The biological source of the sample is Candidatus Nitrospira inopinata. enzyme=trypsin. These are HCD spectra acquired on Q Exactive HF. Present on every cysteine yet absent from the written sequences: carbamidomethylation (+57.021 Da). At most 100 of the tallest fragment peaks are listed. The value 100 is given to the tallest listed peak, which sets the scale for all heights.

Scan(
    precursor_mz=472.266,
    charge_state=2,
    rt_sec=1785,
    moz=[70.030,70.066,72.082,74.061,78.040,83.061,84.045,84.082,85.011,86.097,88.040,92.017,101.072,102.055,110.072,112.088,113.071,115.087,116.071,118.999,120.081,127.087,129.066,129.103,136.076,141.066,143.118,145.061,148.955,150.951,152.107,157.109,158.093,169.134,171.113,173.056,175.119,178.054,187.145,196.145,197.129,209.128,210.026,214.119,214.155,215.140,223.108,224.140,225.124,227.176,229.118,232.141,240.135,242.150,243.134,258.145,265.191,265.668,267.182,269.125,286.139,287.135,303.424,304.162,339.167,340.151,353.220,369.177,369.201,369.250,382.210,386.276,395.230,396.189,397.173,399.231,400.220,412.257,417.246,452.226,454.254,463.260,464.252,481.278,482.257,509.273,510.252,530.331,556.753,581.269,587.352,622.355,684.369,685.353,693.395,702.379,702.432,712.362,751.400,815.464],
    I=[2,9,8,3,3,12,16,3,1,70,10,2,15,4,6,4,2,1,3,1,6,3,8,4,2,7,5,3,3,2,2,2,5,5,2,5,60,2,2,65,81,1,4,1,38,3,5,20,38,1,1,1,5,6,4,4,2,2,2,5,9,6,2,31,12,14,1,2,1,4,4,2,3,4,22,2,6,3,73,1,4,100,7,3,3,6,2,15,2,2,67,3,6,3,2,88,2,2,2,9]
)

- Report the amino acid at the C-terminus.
  R, that is, arginine.

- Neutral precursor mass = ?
  942.517 Da; that is (m/z − 1.00728) times 2.

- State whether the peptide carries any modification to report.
  No modification to report.

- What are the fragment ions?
  84.045 imm E-H2O | 86.097 imm L/I | 88.040 imm D | 101.072 a1 | 102.055 imm E | 112.088 imm R-NH3 | 143.118 GL-CO internal | 145.061 DG-CO internal | 157.109 y1-H2O | 158.093 y1-NH3 | 171.113 GL internal | 173.056 DG internal | 175.119 y1 | 214.155 a2 | 215.140 LE-CO internal | 224.140 b2-H2O | 225.124 b2-NH3 | 227.176 LL internal | 229.118 LD internal | 242.150 b2 | 243.134 LE internal | 265.668 y4++ | 286.139 LDG internal | 287.135 y2-NH3 | 304.162 y2 | 339.167 b3-H2O | 340.151 b3-NH3 | 396.189 b4-H2O | 397.173 b4-NH3 | 400.220 y3-NH3 | 417.246 y3 | 463.260 parent-H2O++ | 509.273 b5-H2O | 510.252 b5-NH3 | 530.331 y4 | 587.352 y5 | 622.355 b6-H2O | 684.369 y6-H2O | 685.353 y6-NH3 | 702.379 y6 | 751.400 b7-H2O | 815.464 y7

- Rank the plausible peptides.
  1) QLDGLLER (0.99)